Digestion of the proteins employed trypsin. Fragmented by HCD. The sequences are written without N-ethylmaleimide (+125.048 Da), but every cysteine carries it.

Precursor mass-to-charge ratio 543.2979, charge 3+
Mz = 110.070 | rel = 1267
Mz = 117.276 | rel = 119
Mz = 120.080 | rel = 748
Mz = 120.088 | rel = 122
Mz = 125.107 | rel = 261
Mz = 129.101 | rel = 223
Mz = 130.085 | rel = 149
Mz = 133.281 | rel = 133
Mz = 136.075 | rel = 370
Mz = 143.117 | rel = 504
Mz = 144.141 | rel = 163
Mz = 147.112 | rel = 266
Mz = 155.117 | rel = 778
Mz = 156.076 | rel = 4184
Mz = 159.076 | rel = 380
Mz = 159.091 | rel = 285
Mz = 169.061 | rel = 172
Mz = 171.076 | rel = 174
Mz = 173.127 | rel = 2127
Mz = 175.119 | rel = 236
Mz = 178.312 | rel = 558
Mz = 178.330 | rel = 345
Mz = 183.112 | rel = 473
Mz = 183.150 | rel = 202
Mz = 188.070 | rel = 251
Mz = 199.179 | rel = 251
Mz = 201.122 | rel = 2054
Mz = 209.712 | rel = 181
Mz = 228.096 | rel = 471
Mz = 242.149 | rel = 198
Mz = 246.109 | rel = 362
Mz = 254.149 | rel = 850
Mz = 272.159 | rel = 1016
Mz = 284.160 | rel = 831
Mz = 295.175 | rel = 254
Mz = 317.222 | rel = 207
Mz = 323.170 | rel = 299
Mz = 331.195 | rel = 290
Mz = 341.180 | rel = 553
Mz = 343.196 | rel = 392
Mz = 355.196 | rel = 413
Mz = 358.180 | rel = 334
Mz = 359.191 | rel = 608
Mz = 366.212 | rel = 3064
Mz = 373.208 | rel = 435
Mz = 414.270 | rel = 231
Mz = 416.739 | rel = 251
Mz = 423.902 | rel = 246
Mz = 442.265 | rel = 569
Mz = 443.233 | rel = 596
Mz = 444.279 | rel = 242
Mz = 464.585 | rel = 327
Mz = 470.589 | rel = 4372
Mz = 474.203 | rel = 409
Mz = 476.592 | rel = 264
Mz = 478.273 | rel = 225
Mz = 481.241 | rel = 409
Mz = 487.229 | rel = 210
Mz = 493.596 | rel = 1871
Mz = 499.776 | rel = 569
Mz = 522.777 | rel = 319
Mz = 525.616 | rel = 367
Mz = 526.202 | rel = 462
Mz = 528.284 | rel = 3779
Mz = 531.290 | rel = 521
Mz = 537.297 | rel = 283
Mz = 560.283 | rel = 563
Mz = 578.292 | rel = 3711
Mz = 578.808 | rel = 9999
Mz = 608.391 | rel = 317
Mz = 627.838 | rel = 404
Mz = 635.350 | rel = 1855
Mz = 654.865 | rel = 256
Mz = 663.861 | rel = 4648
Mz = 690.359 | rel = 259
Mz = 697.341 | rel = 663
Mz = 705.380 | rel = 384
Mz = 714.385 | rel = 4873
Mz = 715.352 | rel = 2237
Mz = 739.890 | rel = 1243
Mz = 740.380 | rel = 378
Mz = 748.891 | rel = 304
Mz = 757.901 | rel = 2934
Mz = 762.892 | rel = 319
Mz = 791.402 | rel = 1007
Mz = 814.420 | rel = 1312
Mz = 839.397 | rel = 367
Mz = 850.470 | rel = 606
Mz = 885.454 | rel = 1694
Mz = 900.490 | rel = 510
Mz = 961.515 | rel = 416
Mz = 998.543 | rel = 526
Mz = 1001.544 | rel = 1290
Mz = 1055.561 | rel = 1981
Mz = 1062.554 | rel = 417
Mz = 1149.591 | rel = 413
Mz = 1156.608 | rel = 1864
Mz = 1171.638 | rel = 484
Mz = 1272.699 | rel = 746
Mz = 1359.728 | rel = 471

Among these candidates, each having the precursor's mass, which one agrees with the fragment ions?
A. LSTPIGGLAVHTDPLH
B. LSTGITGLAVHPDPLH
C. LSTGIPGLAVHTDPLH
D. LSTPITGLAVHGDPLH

The answer is B, LSTGITGLAVHPDPLH. Matched b and y ions per candidate: 8 for A, 22 for B, 12 for C and 8 for D.

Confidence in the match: very high
Identified fragments:
| m/z | ion |
|---|---|
| 578.808 | y11 2+ |
| 714.385 | y14 2+ |
| 663.861 | y13 2+ |
| 156.076 | y1 |
| 528.284 | y10 2+ |
| 578.292 | y5 |
| 366.212 | y3 |
| 757.901 | y15 2+ |
| 715.352 | y6 |
| 173.127 | a2 |
| 201.122 | b2 |
| 1055.561 | y10 |
| 1156.608 | y11 |
| 635.350 | y12 2+ |
| 885.454 | y8 |
| 814.420 | y7 |
| 110.070 | H immonium |
| 272.159 | int TGI |
| 254.149 | int TGI-H2O |
| 284.160 | b3-H2O |
| 697.341 | y6-H2O |
| 359.191 | b4 |
| 443.233 | y8 2+ |
| 499.776 | y9 2+ |
| 560.283 | y5-H2O |
| 341.180 | b4-H2O |
| 998.543 | y9 |
| 183.112 | b2-H2O |
| 228.096 | int STG-H2O |
| 1359.728 | b14 |
| 373.208 | int TGIT |
| 481.241 | y4 |
| 343.196 | int TGLA |
| 705.380 | y14-H2O 2+ |
| 159.076 | int TG |
| 246.109 | int STG |
| 358.180 | y6 2+ |
| 748.891 | y15-H2O 2+ |
| 331.195 | a4 |
| 537.297 | precursor-H2O 3+ |
| 476.592 | y14 3+ |
| 242.149 | int GLA |